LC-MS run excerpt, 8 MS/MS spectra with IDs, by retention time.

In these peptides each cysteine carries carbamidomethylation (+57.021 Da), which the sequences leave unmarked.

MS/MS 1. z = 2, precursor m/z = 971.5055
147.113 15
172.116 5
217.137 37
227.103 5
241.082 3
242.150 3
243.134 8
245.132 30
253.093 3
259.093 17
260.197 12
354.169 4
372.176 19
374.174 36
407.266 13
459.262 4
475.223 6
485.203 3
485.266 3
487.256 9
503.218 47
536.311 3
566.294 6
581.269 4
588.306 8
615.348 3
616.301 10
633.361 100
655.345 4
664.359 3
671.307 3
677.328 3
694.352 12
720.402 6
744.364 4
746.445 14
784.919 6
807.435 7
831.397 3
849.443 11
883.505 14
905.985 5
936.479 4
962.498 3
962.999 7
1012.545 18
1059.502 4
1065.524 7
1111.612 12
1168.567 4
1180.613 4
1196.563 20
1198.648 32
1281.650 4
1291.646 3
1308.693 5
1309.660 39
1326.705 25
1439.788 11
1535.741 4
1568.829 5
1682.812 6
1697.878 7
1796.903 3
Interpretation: MLEEIQSVEHIPEFIK (confident, 99%)
PTMs: none
Molecular formula: C88H140N20O27S
Precursor error: +2.4 ppm
Protein's organism: Photorhabdus laumondii
Observed mass: 1940.996 Da
What each peak is:
147.113 15 y1
172.116 5 unknown
217.137 37 a2
227.103 5 PE internal
241.082 3 EE-H2O internal
242.150 3 IQ internal
243.134 8 LE internal
245.132 30 b2
253.093 3 unknown
259.093 17 EE internal
260.197 12 y2
354.169 4 LEE-H2O internal
372.176 19 LEE internal
374.174 36 b3
407.266 13 y3
459.262 4 unknown
475.223 6 a4
485.203 3 b4-H2O
485.266 3 LEEI internal
487.256 9 IPEF internal
503.218 47 b4
536.311 3 y4
566.294 6 unknown
581.269 4 unknown
588.306 8 a5
615.348 3 y5-H2O
616.301 10 b5
633.361 100 y5
655.345 4 unknown
664.359 3 unknown
671.307 3 unknown
677.328 3 unknown
694.352 12 unknown
720.402 6 y12++
744.364 4 b6
746.445 14 y6
784.919 6 y13++
807.435 7 unknown
831.397 3 b7
849.443 11 y14++
883.505 14 y7
905.985 5 y15++
936.479 4 unknown
962.498 3 prec-H2O++
962.999 7 prec-NH3++
1012.545 18 y8
1059.502 4 b9
1065.524 7 unknown
1111.612 12 y9
1168.567 4 a10
1180.613 4 unknown
1196.563 20 b10
1198.648 32 y10
1281.650 4 unknown
1291.646 3 b11-H2O
1308.693 5 y11-H2O
1309.660 39 unknown
1326.705 25 y11
1439.788 11 y12
1535.741 4 b13
1568.829 5 y13
1682.812 6 b14
1697.878 7 y14
1796.903 3 unknown

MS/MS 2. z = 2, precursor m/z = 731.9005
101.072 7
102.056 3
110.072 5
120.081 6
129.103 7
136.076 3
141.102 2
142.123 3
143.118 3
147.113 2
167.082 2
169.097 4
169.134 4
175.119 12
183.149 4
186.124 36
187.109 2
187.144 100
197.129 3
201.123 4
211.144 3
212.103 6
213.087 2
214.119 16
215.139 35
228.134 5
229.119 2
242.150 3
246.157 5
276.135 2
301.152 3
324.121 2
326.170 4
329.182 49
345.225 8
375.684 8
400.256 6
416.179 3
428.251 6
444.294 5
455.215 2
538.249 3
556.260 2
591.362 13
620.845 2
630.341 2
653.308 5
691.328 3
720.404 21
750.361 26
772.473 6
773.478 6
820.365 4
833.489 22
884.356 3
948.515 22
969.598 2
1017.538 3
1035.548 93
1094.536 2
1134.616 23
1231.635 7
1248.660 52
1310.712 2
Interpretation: TINVSDIEFVVAR (confident, 99%)
PTMs: none
Molecular formula: C65H107N17O21
Precursor error: +2.5 ppm
Protein's organism: Photorhabdus laumondii
Observed mass: 1461.786 Da
What each peak is:
101.072 7 unknown
102.056 3 immonium E
110.072 5 unknown
120.081 6 immonium F
129.103 7 unknown
136.076 3 unknown
141.102 2 unknown
142.123 3 unknown
143.118 3 unknown
147.113 2 unknown
167.082 2 unknown
169.097 4 VS-H2O internal
169.134 4 unknown
175.119 12 y1
183.149 4 unknown
186.124 36 NV-CO internal
187.109 2 VS internal
187.144 100 a2
197.129 3 b2-H2O
201.123 4 DI-CO internal
211.144 3 unknown
212.103 6 unknown
213.087 2 unknown
214.119 16 NV internal
215.139 35 b2
228.134 5 IN internal
229.119 2 DI internal
242.150 3 unknown
246.157 5 y2
276.135 2 unknown
301.152 3 NVS internal
324.121 2 unknown
326.170 4 unknown
329.182 49 b3
345.225 8 y3
375.684 8 unknown
400.256 6 a4
416.179 3 NVSD internal
428.251 6 b4
444.294 5 y4
455.215 2 unknown
538.249 3 unknown
556.260 2 unknown
591.362 13 y5
620.845 2 unknown
630.341 2 unknown
653.308 5 unknown
691.328 3 unknown
720.404 21 y6
750.361 26 unknown
772.473 6 unknown
773.478 6 unknown
820.365 4 unknown
833.489 22 y7
884.356 3 unknown
948.515 22 y8
969.598 2 unknown
1017.538 3 y9-H2O
1035.548 93 y9
1094.536 2 unknown
1134.616 23 y10
1231.635 7 y11-NH3
1248.660 52 y11
1310.712 2 unknown

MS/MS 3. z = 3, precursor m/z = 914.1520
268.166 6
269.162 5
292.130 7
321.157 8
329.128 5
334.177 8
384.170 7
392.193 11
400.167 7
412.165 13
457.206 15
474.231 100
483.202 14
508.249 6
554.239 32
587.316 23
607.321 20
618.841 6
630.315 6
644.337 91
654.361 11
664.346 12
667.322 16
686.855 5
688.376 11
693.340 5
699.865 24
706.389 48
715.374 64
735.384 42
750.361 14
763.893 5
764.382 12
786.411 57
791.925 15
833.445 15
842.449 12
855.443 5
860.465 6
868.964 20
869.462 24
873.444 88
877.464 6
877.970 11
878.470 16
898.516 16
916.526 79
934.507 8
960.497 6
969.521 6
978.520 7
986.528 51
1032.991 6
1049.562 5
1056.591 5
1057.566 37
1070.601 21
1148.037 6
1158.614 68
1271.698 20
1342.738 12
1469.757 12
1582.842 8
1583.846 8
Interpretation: EAGIHVVPLPGPCAAITALSAAGLPSDR (confident, 99%)
PTMs: only the fixed ones
Molecular formula: C120H198N34O37S
Precursor error: -1.3 ppm
Protein's organism: Photorhabdus laumondii
Observed mass: 2739.434 Da
What each peak is:
268.166 6 LPG internal
269.162 5 unknown
292.130 7 unknown
321.157 8 unknown
329.128 5 PCA internal
334.177 8 unknown
384.170 7 unknown
392.193 11 unknown
400.167 7 PCAA internal
412.165 13 PGPC internal
457.206 15 y4-NH3
474.231 100 y4
483.202 14 PGPCA internal
508.249 6 b5
554.239 32 PGPCAA internal
587.316 23 y5
607.321 20 b6
618.841 6 unknown
630.315 6 unknown
644.337 91 y6
654.361 11 unknown
664.346 12 b13++
667.322 16 unknown
686.855 5 unknown
688.376 11 b7-H2O
693.340 5 unknown
699.865 24 b14++
706.389 48 b7
715.374 64 y7
735.384 42 b15++
750.361 14 unknown
763.893 5 unknown
764.382 12 unknown
786.411 57 y8
791.925 15 b16++
833.445 15 b17-H2O++
842.449 12 b17++
855.443 5 unknown
860.465 6 unknown
868.964 20 b18-H2O++
869.462 24 b18-H2O++ isotope
873.444 88 y9
877.464 6 unknown
877.970 11 b18++
878.470 16 b18++ isotope
898.516 16 b9-H2O
916.526 79 b9
934.507 8 b19++
960.497 6 y20-H2O++
969.521 6 unknown
978.520 7 unknown
986.528 51 y10
1032.991 6 unknown
1049.562 5 unknown
1056.591 5 unknown
1057.566 37 y11
1070.601 21 b11
1148.037 6 unknown
1158.614 68 y12
1271.698 20 y13
1342.738 12 y14
1469.757 12 b15
1582.842 8 b16
1583.846 8 b16 isotope

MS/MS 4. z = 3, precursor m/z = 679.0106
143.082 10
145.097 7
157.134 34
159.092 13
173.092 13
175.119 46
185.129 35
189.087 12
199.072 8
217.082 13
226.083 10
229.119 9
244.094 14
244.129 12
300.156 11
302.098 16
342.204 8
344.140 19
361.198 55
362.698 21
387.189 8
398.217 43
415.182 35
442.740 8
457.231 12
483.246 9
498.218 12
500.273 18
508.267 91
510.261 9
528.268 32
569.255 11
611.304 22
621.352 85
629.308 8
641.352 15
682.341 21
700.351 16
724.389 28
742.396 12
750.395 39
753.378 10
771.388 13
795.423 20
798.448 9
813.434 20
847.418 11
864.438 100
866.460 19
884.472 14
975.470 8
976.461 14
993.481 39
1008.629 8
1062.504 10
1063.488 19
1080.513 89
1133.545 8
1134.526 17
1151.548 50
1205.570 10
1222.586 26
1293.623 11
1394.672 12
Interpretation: LADDLLTAAASENELFWR (confident, 99%)
PTMs: none
Molecular formula: C91H139N23O30
Precursor error: +2.0 ppm
Protein's organism: Photorhabdus laumondii
Observed mass: 2034.010 Da
What each peak is:
143.082 10 AA internal
145.097 7 TA-CO internal
157.134 34 a2
159.092 13 immonium W
173.092 13 TA internal
175.119 46 y1
185.129 35 b2
189.087 12 SE-CO internal
199.072 8 SE-H2O internal
217.082 13 SE internal
226.083 10 EN-H2O internal
229.119 9 DL internal
244.094 14 EN internal
244.129 12 TAA internal
300.156 11 b3
302.098 16 ADD internal
342.204 8 DLL internal
344.140 19 unknown
361.198 55 y2
362.698 21 unknown
387.189 8 a4
398.217 43 unknown
415.182 35 b4
442.740 8 unknown
457.231 12 DDLL internal
483.246 9 unknown
498.218 12 unknown
500.273 18 a5
508.267 91 y3
510.261 9 b5-H2O
528.268 32 b5
569.255 11 unknown
611.304 22 unknown
621.352 85 y4
629.308 8 unknown
641.352 15 b6
682.341 21 unknown
700.351 16 unknown
724.389 28 b7-H2O
742.396 12 b7
750.395 39 y5
753.378 10 unknown
771.388 13 unknown
795.423 20 b8-H2O
798.448 9 unknown
813.434 20 b8
847.418 11 y6-NH3
864.438 100 y6
866.460 19 b9-H2O
884.472 14 b9
975.470 8 y7-H2O
976.461 14 y7-NH3
993.481 39 y7
1008.629 8 unknown
1062.504 10 y8-H2O
1063.488 19 y8-NH3
1080.513 89 y8
1133.545 8 y9-H2O
1134.526 17 y9-NH3
1151.548 50 y9
1205.570 10 y10-NH3
1222.586 26 y10
1293.623 11 y11
1394.672 12 y12

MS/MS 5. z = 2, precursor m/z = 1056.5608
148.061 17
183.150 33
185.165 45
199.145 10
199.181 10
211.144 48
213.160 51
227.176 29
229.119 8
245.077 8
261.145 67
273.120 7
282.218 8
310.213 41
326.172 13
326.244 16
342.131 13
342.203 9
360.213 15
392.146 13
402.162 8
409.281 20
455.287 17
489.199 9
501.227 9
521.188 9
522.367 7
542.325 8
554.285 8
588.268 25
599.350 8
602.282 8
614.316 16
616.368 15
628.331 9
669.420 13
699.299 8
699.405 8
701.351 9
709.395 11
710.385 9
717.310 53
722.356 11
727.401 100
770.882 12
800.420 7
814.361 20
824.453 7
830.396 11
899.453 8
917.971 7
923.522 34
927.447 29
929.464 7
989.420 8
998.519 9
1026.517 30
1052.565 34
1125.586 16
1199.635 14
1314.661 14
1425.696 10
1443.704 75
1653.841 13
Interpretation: ILVESGQPVEFDEPLVVIE (confident, 99%)
PTMs: none
Molecular formula: C97H154N20O32
Precursor error: +1.5 ppm
Protein's organism: Photorhabdus laumondii
Observed mass: 2111.107 Da
What each peak is:
148.061 17 y1
183.150 33 PL-CO internal
185.165 45 LV-CO internal
199.145 10 VV internal
199.181 10 a2
211.144 48 PL internal
213.160 51 LV internal
227.176 29 b2
229.119 8 VE internal
245.077 8 DE internal
261.145 67 y2
273.120 7 SGQ internal
282.218 8 unknown
310.213 41 PLV internal
326.172 13 PVE internal
326.244 16 b3
342.131 13 DEP internal
342.203 9 y3-H2O
360.213 15 y3
392.146 13 EFD internal
402.162 8 ESGQ internal
409.281 20 PLVV internal
455.287 17 b4
489.199 9 FDEP internal
501.227 9 unknown
521.188 9 EFDE internal
522.367 7 PLVVI internal
542.325 8 b5
554.285 8 unknown
588.268 25 PVEFD internal
599.350 8 unknown
602.282 8 unknown
614.316 16 unknown
616.368 15 unknown
628.331 9 unknown
669.420 13 y6
699.299 8 unknown
699.405 8 a7
701.351 9 unknown
709.395 11 b7-H2O
710.385 9 unknown
717.310 53 PVEFDE internal
722.356 11 unknown
727.401 100 b7
770.882 12 unknown
800.420 7 unknown
814.361 20 unknown
824.453 7 b8
830.396 11 unknown
899.453 8 unknown
917.971 7 unknown
923.522 34 b9
927.447 29 unknown
929.464 7 unknown
989.420 8 unknown
998.519 9 unknown
1026.517 30 unknown
1052.565 34 b10
1125.586 16 unknown
1199.635 14 b11
1314.661 14 b12
1425.696 10 b13-H2O
1443.704 75 b13
1653.841 13 b15

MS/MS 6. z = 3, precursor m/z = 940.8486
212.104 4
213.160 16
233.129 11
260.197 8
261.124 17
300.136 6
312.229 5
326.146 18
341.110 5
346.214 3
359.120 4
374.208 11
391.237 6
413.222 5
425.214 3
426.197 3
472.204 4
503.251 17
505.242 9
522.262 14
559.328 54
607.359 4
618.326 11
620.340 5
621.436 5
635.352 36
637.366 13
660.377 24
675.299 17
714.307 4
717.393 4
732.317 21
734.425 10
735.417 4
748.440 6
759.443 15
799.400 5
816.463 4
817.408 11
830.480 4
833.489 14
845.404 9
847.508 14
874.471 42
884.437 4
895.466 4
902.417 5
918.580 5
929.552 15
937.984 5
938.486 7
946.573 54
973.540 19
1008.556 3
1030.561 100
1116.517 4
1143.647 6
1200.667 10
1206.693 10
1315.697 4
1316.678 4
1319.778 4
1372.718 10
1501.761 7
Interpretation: LVVPNNPVIPYIEGDGIGVDVTPAMLK (confident, 99%)
PTMs: none
Molecular formula: C129H210N30O38S
Precursor error: +3.4 ppm
Protein's organism: Photorhabdus laumondii
Observed mass: 2819.524 Da
What each peak is:
212.104 4 PN internal
213.160 16 b2
233.129 11 PY-CO internal
260.197 8 y2
261.124 17 PY internal
300.136 6 PAM internal
312.229 5 b3
326.146 18 PNN internal
341.110 5 unknown
346.214 3 unknown
359.120 4 EGDG internal
374.208 11 y3-NH3
391.237 6 y3
413.222 5 PAML internal
425.214 3 VPNN internal
426.197 3 unknown
472.204 4 unknown
503.251 17 PYIE internal
505.242 9 unknown
522.262 14 PNNPV internal
559.328 54 y5
607.359 4 unknown
618.326 11 unknown
620.340 5 b6-NH3
621.436 5 unknown
635.352 36 PNNPVI internal
637.366 13 b6
660.377 24 y6
675.299 17 PYIEGD internal
714.307 4 unknown
717.393 4 b7-NH3
732.317 21 unknown
734.425 10 b7
735.417 4 b7 isotope
748.440 6 unknown
759.443 15 y7
799.400 5 unknown
816.463 4 b8-NH3
817.408 11 unknown
830.480 4 unknown
833.489 14 b8
845.404 9 unknown
847.508 14 unknown
874.471 42 y8
884.437 4 unknown
895.466 4 unknown
902.417 5 unknown
918.580 5 a9
929.552 15 b9-NH3
937.984 5 y18++
938.486 7 y18++ isotope
946.573 54 b9
973.540 19 y9
1008.556 3 unknown
1030.561 100 y10
1116.517 4 unknown
1143.647 6 y11
1200.667 10 y12
1206.693 10 b11
1315.697 4 y13
1316.678 4 unknown
1319.778 4 b12
1372.718 10 y14
1501.761 7 y15

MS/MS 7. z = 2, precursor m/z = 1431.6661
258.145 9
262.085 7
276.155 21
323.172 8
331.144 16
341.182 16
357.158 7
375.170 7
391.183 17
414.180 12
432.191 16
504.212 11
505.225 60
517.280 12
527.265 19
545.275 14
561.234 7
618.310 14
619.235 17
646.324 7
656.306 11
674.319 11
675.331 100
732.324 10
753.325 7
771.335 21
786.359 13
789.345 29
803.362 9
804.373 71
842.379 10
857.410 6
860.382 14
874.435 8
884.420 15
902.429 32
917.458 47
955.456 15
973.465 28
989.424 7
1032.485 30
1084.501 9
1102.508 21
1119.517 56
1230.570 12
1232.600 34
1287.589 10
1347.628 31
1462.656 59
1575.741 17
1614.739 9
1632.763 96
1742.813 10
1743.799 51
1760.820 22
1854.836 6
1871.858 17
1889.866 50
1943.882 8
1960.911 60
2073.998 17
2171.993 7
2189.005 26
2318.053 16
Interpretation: GICTLEDLAEQGIDDLSDIEGLNDEK (confident, 99%)
PTMs: only the fixed ones
Molecular formula: C118H192N30O50S
Precursor error: +1.8 ppm
Protein's organism: Photorhabdus laumondii
Observed mass: 2861.318 Da
What each peak is:
258.145 9 y2-H2O
262.085 7 CT internal
276.155 21 y2
323.172 8 unknown
331.144 16 b3
341.182 16 unknown
357.158 7 ICT-H2O internal
375.170 7 ICT internal
391.183 17 y3
414.180 12 b4-H2O
432.191 16 b4
504.212 11 CTLE internal
505.225 60 y4
517.280 12 a5
527.265 19 b5-H2O
545.275 14 b5
561.234 7 unknown
618.310 14 y5
619.235 17 unknown
646.324 7 a6
656.306 11 b6-H2O
674.319 11 b6
675.331 100 y6
732.324 10 unknown
753.325 7 unknown
771.335 21 b7-H2O
786.359 13 y7-H2O
789.345 29 b7
803.362 9 unknown
804.373 71 y7
842.379 10 unknown
857.410 6 unknown
860.382 14 unknown
874.435 8 a8
884.420 15 b8-H2O
902.429 32 b8
917.458 47 y8
955.456 15 b9-H2O
973.465 28 b9
989.424 7 unknown
1032.485 30 y9
1084.501 9 b10-H2O
1102.508 21 b10
1119.517 56 y10
1230.570 12 b11
1232.600 34 y11
1287.589 10 b12
1347.628 31 y12
1462.656 59 y13
1575.741 17 y14
1614.739 9 y15-H2O
1632.763 96 y15
1742.813 10 y16-H2O
1743.799 51 b16
1760.820 22 y16
1854.836 6 unknown
1871.858 17 y17-H2O
1889.866 50 y17
1943.882 8 y18-NH3
1960.911 60 y18
2073.998 17 y19
2171.993 7 y20-NH3
2189.005 26 y20
2318.053 16 y21

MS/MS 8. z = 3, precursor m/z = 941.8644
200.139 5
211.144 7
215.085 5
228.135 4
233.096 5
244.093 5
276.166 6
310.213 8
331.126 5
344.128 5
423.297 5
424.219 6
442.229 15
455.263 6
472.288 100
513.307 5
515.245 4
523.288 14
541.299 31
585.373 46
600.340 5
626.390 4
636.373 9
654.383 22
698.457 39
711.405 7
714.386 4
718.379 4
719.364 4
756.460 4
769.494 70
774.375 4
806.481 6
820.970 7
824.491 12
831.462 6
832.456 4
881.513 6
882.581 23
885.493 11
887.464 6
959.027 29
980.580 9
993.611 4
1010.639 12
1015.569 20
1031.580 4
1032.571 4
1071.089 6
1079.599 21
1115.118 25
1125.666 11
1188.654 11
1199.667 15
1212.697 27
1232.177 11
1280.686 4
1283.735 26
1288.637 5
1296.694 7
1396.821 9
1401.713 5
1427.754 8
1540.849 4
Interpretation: SGSPLVIGLGVGENFLASDQLALLPVTR (confident, 99%)
PTMs: none
Molecular formula: C127H211N33O39
Precursor error: +6.1 ppm
Protein's organism: Photorhabdus laumondii
Observed mass: 2822.571 Da
What each peak is:
200.139 5 unknown
211.144 7 PL internal
215.085 5 unknown
228.135 4 y4-NH3++
233.096 5 unknown
244.093 5 EN internal
276.166 6 y2
310.213 8 PLV internal
331.126 5 SDQ internal
344.128 5 unknown
423.297 5 PLVI internal
424.219 6 b5-H2O
442.229 15 b5
455.263 6 y4-NH3
472.288 100 y4
513.307 5 a6
515.245 4 unknown
523.288 14 b6-H2O
541.299 31 b6
585.373 46 y5
600.340 5 unknown
626.390 4 a7
636.373 9 b7-H2O
654.383 22 b7
698.457 39 y6
711.405 7 b8
714.386 4 unknown
718.379 4 unknown
719.364 4 unknown
756.460 4 unknown
769.494 70 y7
774.375 4 unknown
806.481 6 b9-H2O
820.970 7 unknown
824.491 12 b9
831.462 6 unknown
832.456 4 unknown
881.513 6 b10
882.581 23 y8
885.493 11 unknown
887.464 6 unknown
959.027 29 unknown
980.580 9 b11
993.611 4 y9-NH3
1010.639 12 y9
1015.569 20 unknown
1031.580 4 unknown
1032.571 4 unknown
1071.089 6 unknown
1079.599 21 unknown
1115.118 25 unknown
1125.666 11 y10
1188.654 11 unknown
1199.667 15 unknown
1212.697 27 y11
1232.177 11 unknown
1280.686 4 b14
1283.735 26 y12
1288.637 5 unknown
1296.694 7 unknown
1396.821 9 y13
1401.713 5 unknown
1427.754 8 b15
1540.849 4 b16

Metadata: Source species: Photorhabdus laumondii. The enzyme used for digestion was trypsin. Recorded on Q Exactive.